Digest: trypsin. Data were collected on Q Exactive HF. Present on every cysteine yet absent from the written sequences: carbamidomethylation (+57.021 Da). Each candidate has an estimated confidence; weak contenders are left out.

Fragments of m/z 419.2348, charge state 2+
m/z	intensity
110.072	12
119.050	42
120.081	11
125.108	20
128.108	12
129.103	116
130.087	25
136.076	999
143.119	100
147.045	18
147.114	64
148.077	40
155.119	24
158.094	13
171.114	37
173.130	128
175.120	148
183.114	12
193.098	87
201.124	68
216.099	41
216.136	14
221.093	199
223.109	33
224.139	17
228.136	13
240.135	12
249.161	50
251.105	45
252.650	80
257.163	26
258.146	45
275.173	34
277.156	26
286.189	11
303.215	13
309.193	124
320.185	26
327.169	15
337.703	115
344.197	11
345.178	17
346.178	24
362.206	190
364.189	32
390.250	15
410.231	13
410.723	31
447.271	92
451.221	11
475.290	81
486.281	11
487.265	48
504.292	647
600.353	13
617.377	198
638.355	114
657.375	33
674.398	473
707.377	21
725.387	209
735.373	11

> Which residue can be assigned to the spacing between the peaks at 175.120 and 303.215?
The spacing comes out at 128.095. That corresponds to lysine (K), residue mass 128.095.

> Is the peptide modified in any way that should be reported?
Negative.

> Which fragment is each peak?
y1 +R at 175.120, y2 +K at 303.215, y3 +S at 390.250, y4 +G at 447.271, y4^2 at 224.139, y5 +G at 504.292, y5^2 at 252.650, y6 +L at 617.377, y6^2 at 309.193, y7 +G at 674.398, y7^2 at 337.703, b2 +YG at 221.093, y1-NH3 at 158.094, y2-NH3 at 286.189, y5-H2O at 486.281, y5-NH3 at 487.265, y6-NH3 at 600.353, y7-NH3 at 657.375, a2 at 193.098, precursor-H2O^2 at 410.231, precursor-NH3^2 at 410.723, internal GL-CO at 143.119, internal GL at 171.114, internal SK at 216.136, internal GLG at 228.136, imm. Y at 136.076

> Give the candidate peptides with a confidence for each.
YGLGGSKR, 0.99

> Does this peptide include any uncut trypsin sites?
After K7; 1 in total.